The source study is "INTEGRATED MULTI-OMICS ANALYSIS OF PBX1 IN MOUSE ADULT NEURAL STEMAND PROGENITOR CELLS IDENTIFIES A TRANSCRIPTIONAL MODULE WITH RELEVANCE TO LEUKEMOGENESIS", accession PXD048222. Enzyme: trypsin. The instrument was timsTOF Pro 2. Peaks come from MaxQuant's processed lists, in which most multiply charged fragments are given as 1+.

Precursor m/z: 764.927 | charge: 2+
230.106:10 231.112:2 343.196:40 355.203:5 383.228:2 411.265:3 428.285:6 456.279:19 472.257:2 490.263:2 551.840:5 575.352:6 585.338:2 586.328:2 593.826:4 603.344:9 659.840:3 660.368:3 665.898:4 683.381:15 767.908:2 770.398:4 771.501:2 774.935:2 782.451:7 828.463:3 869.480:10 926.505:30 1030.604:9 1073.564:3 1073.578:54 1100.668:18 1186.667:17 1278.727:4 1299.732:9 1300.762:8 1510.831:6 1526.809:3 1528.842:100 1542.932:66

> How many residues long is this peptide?
14 residues.

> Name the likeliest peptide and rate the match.
#1 TQLIFGSVTNIHAK: confident, 99%

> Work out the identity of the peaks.
b3	343.196
y3	355.203
a4	428.285
b4	456.279
a5	575.352
b5-H2O	585.338
b5-NH3	586.328
y11(2+)	593.826
b5	603.344
b6	660.368
y6	683.381
y7	782.451
b8-H2O	828.463
y8	869.480
y9	926.505
y10	1073.578
y11	1186.667
y12	1299.732
parent	1528.842

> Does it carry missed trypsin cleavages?
No, none.